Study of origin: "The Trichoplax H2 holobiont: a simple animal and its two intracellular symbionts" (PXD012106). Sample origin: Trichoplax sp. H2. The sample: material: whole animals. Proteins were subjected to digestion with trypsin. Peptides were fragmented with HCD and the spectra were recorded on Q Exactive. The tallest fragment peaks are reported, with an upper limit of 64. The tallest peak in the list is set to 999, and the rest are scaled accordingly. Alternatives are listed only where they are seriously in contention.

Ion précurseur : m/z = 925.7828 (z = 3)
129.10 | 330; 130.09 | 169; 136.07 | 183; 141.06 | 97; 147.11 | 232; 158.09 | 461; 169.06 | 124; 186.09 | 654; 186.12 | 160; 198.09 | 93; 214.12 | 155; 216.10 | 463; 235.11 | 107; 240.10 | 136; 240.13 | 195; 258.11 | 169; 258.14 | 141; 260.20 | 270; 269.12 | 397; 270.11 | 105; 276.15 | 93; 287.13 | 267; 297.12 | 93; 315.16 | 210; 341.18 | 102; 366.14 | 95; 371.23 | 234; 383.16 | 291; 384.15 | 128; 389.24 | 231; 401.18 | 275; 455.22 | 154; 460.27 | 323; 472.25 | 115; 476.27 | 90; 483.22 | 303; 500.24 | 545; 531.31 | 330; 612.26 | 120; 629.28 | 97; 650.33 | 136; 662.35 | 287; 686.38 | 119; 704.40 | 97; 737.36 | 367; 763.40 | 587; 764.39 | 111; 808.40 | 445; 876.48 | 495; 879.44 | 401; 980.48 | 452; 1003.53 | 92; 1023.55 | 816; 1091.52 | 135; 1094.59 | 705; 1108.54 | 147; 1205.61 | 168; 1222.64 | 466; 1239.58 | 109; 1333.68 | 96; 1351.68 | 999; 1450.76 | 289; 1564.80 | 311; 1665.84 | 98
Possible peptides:
1. EKLAYVALDFEQEMQTAASSSSLEK (confident)
Precursor error: -2.0 ppm | Share of listed intensity explained: 26% | Bonds covered: 14 of 24 | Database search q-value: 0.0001 | Measured neutral mass: 2774.327 Da
Annotated peaks:
129.10  y(1)-H2O
130.09  y(1)-NH3
136.07  imm(Y)
147.11  y(1)
240.13  b(2)-H2O
258.14  b(2)
276.15  y(2)
371.23  b(3)
389.24  y(3)
476.27  y(4)
650.33  y(6)
686.38  b(6)-H2O
737.36  y(7)
808.40  y(8)
879.44  y(9)
980.48  y(10)
1003.53  b(9)
1091.52  y(11)-NH3
1108.54  y(11)
1239.58  y(12)
Probable co-eluting peptide: NATNVEQAFLTMAAEIK [z=2] - b(2) 186.09, y(2) 260.20, b(3) 287.13, b(4) 401.18, y(4) 460.27, b(5) 500.24, y(5) 531.31, b(6) 629.28, y(6) 662.35, y(7) 763.40, y(8) 876.48, y(9) 1023.55, y(10) 1094.59, y(11) 1222.64, y(12) 1351.68, y(13) 1450.76, y(14) 1564.80, y(15) 1665.84